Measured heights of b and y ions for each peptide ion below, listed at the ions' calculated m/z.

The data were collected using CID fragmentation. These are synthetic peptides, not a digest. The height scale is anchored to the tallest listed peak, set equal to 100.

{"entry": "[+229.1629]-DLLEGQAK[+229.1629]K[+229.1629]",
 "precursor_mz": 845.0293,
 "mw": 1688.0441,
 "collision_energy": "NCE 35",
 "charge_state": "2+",
 "peaks": {"345.20": [42, "b1"], "376.28": [100, "y1"], "458.28": [28, "b2"], "495.33": [35, "y5(2+)"], "559.85": [7, "y6(2+)"], "571.37": [19, "b3"], "616.39": [19, "y7(2+)"], "657.40": [14, "b8(2+)"], "672.93": [95, "y8(2+)"], "700.41": [60, "b4"], "733.53": [21, "y2"], "757.43": [28, "b5"], "804.57": [37, "y3"], "885.49": [21, "b6"], "932.63": [9, "y4"], "956.53": [14, "b7"], "989.65": [72, "y5"], "1118.69": [40, "y6"], "1231.78": [23, "y7"], "1313.78": [26, "b8"], "1344.86": [21, "y8"]}}

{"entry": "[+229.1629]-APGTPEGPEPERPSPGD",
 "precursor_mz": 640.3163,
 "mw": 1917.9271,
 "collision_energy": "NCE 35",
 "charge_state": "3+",
 "peaks": {"288.12": [22, "y3"], "301.21": [6, "b1"], "375.15": [1, "y4"], "427.70": [44, "y8(2+)"], "455.28": [3, "b3"], "472.20": [21, "y5"], "492.23": [3, "y9(2+)"], "540.75": [65, "y10(2+)"], "556.33": [45, "b4"], "569.26": [56, "y11(2+)"], "628.30": [38, "y6"], "633.78": [9, "y12(2+)"], "653.38": [9, "b5"], "682.31": [42, "y13(2+)"], "724.37": [61, "b12(2+)"], "732.83": [2, "y14(2+)"], "757.35": [2, "y7"], "761.34": [1, "y15(2+)"], "772.90": [4, "b13(2+)"], "782.42": [26, "b6"], "809.87": [2, "y16(2+)"], "816.41": [100, "b14(2+)"], "839.45": [29, "b7"], "854.40": [41, "y8"], "936.50": [1, "b8"], "983.44": [1, "y9"], "1065.54": [12, "b9"], "1080.50": [8, "y10"], "1137.52": [3, "y11"]}}

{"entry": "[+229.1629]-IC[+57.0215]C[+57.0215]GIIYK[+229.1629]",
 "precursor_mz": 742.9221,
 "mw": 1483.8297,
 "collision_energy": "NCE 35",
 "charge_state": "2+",
 "peaks": {"343.25": [40, "b1"], "376.28": [46, "y1"], "491.78": [3, "y6(2+)"], "503.28": [25, "b2"], "539.34": [96, "y2"], "571.80": [2, "y7(2+)"], "652.42": [74, "y3"], "663.32": [22, "b3"], "720.34": [33, "b4"], "765.51": [13, "y4"], "822.53": [40, "y5"], "833.42": [74, "b5"], "946.51": [72, "b6"], "982.56": [37, "y6"], "1109.57": [37, "b7"], "1142.59": [100, "y7"]}}

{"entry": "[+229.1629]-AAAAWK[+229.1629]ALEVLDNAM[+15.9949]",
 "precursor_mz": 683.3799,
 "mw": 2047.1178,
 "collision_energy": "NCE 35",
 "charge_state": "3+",
 "peaks": {"237.09": [3, "y2"], "301.21": [3, "b1"], "351.13": [3, "y3"], "372.24": [1, "b2"], "443.28": [3, "b3"], "466.16": [13, "y4"], "514.32": [2, "b4"], "529.33": [15, "b6(2+)"], "564.85": [14, "b7(2+)"], "579.24": [18, "y5"], "621.39": [31, "b8(2+)"], "674.87": [16, "y10(2+)"], "685.91": [2, "b9(2+)"], "700.40": [2, "b5"], "735.45": [72, "b10(2+)"], "791.99": [99, "b11(2+)"], "803.43": [2, "y12(2+)"], "807.36": [6, "y7"], "849.50": [41, "b12(2+)"], "874.47": [2, "y14(2+)"], "906.52": [49, "b13(2+)"], "920.44": [2, "y8"], "942.04": [100, "b14(2+)"], "991.48": [3, "y9"]}}